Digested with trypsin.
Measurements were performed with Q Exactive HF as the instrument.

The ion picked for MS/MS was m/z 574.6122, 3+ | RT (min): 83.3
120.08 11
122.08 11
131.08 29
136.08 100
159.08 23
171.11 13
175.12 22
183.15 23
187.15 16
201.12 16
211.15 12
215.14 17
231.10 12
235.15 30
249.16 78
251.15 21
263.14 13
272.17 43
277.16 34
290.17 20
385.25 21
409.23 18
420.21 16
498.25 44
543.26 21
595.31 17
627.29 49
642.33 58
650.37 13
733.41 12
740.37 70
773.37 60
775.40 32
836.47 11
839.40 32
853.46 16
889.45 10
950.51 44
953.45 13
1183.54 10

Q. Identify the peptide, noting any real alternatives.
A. {"LYYVTENPM[Oxidation]WHPR": 0.99}

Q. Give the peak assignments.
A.
136.08  immonium Y
175.12  y1
249.16  a2
272.17  y2
277.16  b2
409.23  y3
420.21  y6++
595.31  y4
775.40  y6-CH4SO
839.40  y6
889.45  y7-CH4SO
953.45  y7
1183.54  y9
Looks chimeric with: HLEYVMPIIEGHER, 3+, precursor 574.96. Ions: b2 251.15, y4 498.25, b4 543.26, y5 627.29, b5 642.33, y6 740.37, b6 773.37, y7 853.46, y8 950.51